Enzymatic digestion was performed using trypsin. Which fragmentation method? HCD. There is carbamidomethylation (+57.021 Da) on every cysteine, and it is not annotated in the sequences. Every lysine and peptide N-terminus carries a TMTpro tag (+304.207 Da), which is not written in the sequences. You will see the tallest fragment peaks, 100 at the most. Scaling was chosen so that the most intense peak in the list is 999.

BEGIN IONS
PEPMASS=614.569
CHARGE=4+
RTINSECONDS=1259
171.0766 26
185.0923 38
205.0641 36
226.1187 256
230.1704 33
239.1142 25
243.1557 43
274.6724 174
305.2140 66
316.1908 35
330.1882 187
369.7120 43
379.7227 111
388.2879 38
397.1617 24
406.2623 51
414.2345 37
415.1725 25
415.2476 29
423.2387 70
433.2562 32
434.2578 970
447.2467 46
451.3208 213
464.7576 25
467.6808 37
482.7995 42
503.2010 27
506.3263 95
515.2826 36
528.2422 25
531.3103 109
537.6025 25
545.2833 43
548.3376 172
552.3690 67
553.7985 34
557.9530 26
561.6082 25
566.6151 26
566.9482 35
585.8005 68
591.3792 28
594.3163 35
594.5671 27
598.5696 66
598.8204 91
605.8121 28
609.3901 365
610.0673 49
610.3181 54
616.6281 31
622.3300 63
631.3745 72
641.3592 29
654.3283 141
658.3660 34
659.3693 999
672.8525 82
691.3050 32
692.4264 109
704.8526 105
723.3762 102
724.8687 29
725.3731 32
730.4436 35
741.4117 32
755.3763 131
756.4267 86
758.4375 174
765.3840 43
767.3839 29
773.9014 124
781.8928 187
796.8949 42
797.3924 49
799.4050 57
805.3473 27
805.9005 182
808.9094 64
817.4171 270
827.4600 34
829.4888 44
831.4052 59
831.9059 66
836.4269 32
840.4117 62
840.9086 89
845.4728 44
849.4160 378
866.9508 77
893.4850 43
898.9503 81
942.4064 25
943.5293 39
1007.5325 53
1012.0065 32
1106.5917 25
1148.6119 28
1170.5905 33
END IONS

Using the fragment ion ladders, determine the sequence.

Neutral mass 2454.247 Da (precursor m/z 614.569, 4+).

Beginning at water plus a proton (19.018), read the y ions from the C-terminus:
y1 451.3208: +432.3030 = K(+304.21)
y2 552.3690: +101.0482 = T
y3 609.3901: +57.0211 = G
y4 756.4267: +147.0366 = M(+15.99)
y5 893.4850: +137.0583 = H
y6 1007.5325: +114.0475 = N
y7 1170.5905: +163.0580 = Y
Last y ion to whole peptide (MH+): 1284.66 = residues left unassigned

b ladder (N-terminus first), start = proton (1.007):
b1 434.2578: +433.2505 = E with the terminal +304.21
b2 531.3103: +97.0525 = P
b3 659.3693: +128.0590 = Q
b4 758.4375: +99.0682 = V
b5 845.4728: +87.0353 = S
b 1148.6119: +303.1391 = a gap that may be M(+15.99) + R (this step gives no order)

Given the precursor mass, the b ion at 1148.6119 and the y ion at 1170.5905 break bonds that are 137.06 apart: H

Together the steps give EPQVS<gap 303.1391>HYNHM(ox)GTK, with each open stretch written as its mass.

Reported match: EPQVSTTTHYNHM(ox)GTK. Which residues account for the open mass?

TTT accounts for the 303.1391 gap (calc. 303.143).
Peptide mass: 2454.246 Da (calculated).

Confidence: almost certain, 99%
Marked peaks:
m/z 205.06: M(ox)G internal
m/z 226.12: PQ internal
m/z 239.11: TH internal
m/z 305.21: tag ion
m/z 369.71: y4-H2O²⁺
m/z 406.26: a1
m/z 415.17: HYN internal
m/z 415.25: y5-CH4SO²⁺
m/z 434.26: b1
m/z 447.25: y5²⁺
m/z 451.32: y1
m/z 531.31: b2
m/z 537.60: y11³⁺
m/z 552.37: y2
m/z 553.80: y7-CH4SO²⁺
m/z 566.62: y12³⁺
m/z 566.95: y12³⁺ M+1
m/z 585.80: y7²⁺
m/z 591.38: y3-H2O
m/z 598.57: prec-CH4SO⁴⁺
m/z 598.82: prec-CH4SO⁴⁺ M+1
m/z 609.39: y3
m/z 610.07: prec-H2O⁴⁺
m/z 610.32: prec-NH3⁴⁺
m/z 622.33: y8-CH4SO²⁺
m/z 631.37: a3
m/z 641.36: b3-H2O
m/z 654.33: y8²⁺
m/z 659.37: b3
m/z 672.85: y9-CH4SO²⁺
m/z 692.43: y4-CH4SO
m/z 704.85: y9²⁺
m/z 723.38: y10-CH4SO²⁺
m/z 724.87: b10²⁺
m/z 725.37: b10²⁺ M+1
m/z 730.44: a4
m/z 741.41: b4-NH3
m/z 755.38: y10²⁺
m/z 756.43: y4
m/z 758.44: b4
m/z 773.90: y11-CH4SO²⁺
m/z 781.89: b11²⁺
m/z 796.89: y11-H2O²⁺
m/z 797.39: y11-NH3²⁺
m/z 805.90: y11²⁺
m/z 817.42: y12-CH4SO²⁺
m/z 827.46: b5-H2O
m/z 829.49: y5-CH4SO
m/z 840.41: y12-H2O²⁺
m/z 840.91: y12-NH3²⁺
m/z 845.47: b5
m/z 849.42: y12²⁺
m/z 866.95: y13-CH4SO²⁺
m/z 893.49: y5
m/z 898.95: y13²⁺
m/z 943.53: y6-CH4SO
m/z 1007.53: y6
m/z 1106.59: y7-CH4SO
m/z 1148.61: b8
m/z 1170.59: y7